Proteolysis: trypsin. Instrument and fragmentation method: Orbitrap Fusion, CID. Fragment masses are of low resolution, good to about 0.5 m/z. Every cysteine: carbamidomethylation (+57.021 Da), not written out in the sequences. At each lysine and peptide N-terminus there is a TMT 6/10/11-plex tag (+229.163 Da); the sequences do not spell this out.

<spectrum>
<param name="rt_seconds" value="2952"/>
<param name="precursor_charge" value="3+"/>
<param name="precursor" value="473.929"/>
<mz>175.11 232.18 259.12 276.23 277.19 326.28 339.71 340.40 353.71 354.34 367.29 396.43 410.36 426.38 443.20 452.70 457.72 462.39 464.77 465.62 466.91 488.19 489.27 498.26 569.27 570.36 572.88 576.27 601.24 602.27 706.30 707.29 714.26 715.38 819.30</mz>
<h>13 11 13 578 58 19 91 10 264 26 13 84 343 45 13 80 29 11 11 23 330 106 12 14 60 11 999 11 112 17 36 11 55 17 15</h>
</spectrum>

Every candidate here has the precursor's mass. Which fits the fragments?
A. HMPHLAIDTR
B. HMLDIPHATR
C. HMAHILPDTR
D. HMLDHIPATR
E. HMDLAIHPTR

C fits best. Matched b and y ion counts: 5 for A, 5 for B, 15 for C, 5 for D and 5 for E.

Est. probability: 0.99
Matched peaks: 276.23 (y2) | 353.71 (b4(2+)) | 410.36 (b5(2+)) | 426.38 (y7(2+)) | 452.70 (y8-18(2+)) | 457.72 (b6-18(2+)) | 466.91 (b6(2+)) | 488.19 (y4) | 489.27 (y4 iso1) | 569.27 (b3) | 570.36 (b3 iso1) | 572.88 (b8(2+)) | 601.24 (y5) | 602.27 (y5 iso1) | 706.30 (b4) | 707.29 (b4 iso1) | 714.26 (y6) | 715.38 (y6 iso1)